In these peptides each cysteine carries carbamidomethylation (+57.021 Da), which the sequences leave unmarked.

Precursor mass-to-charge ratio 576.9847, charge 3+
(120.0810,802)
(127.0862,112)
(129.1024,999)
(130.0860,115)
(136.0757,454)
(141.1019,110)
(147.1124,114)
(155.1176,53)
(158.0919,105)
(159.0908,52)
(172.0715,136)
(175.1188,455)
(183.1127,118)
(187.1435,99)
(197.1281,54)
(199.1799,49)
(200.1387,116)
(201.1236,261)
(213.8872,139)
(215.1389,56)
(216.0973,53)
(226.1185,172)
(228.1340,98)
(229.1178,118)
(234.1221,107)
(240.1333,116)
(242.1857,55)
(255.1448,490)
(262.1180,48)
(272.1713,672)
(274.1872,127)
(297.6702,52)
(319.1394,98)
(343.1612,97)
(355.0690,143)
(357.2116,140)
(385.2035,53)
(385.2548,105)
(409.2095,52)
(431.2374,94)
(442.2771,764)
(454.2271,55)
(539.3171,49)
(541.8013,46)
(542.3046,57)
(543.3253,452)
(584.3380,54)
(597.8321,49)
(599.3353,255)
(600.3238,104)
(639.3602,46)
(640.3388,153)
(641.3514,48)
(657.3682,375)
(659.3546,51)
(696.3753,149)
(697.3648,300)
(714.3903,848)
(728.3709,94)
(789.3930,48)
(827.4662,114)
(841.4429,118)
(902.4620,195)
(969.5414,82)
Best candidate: LKDLNFGNLGNTGIPR - very high
Chemical formula: C76H125N23O23
Precursor mass error: +0.2 ppm
Taxon: Dreissena polymorpha
Order taken from the database: L1-K2, L4-N5, F6-N8
Peak labels:
(120.0810,802) imm. F
(127.0862,112) unassigned
(129.1024,999) unassigned
(130.0860,115) unassigned
(136.0757,454) unassigned
(141.1019,110) unassigned
(147.1124,114) unassigned
(155.1176,53) unassigned
(158.0919,105) y1-NH3
(159.0908,52) unassigned
(172.0715,136) internal GN
(175.1188,455) y1
(183.1127,118) unassigned
(187.1435,99) unassigned
(197.1281,54) unassigned
(199.1799,49) unassigned
(200.1387,116) internal LN-CO
(201.1236,261) internal DL-CO
(213.8872,139) unassigned
(215.1389,56) unassigned
(216.0973,53) internal NT
(226.1185,172) unassigned
(228.1340,98) internal LN
(229.1178,118) internal DL
(234.1221,107) internal NF-CO
(240.1333,116) unassigned
(242.1857,55) b2
(255.1448,490) y2-NH3
(262.1180,48) internal NF
(272.1713,672) y2
(274.1872,127) unassigned
(297.6702,52) unassigned
(319.1394,98) internal NFG
(343.1612,97) internal DLN
(355.0690,143) unassigned
(357.2116,140) b3
(385.2035,53) unassigned
(385.2548,105) y3
(409.2095,52) unassigned
(431.2374,94) unassigned
(442.2771,764) y4
(454.2271,55) unassigned
(539.3171,49) unassigned
(541.8013,46) unassigned
(542.3046,57) unassigned
(543.3253,452) y5
(584.3380,54) b5
(597.8321,49) unassigned
(599.3353,255) unassigned
(600.3238,104) unassigned
(639.3602,46) y6-H2O
(640.3388,153) y6-NH3
(641.3514,48) unassigned
(657.3682,375) y6
(659.3546,51) unassigned
(696.3753,149) y7-H2O
(697.3648,300) y7-NH3
(714.3903,848) y7
(728.3709,94) unassigned
(789.3930,48) unassigned
(827.4662,114) y8
(841.4429,118) unassigned
(902.4620,195) b8
(969.5414,82) unassigned

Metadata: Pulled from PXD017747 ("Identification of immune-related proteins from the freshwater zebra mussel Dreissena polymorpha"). The specimen is from Dreissena polymorpha. Proteolysis was carried out with trypsin. The mass spectrometer used for acquisition was Q Exactive HF.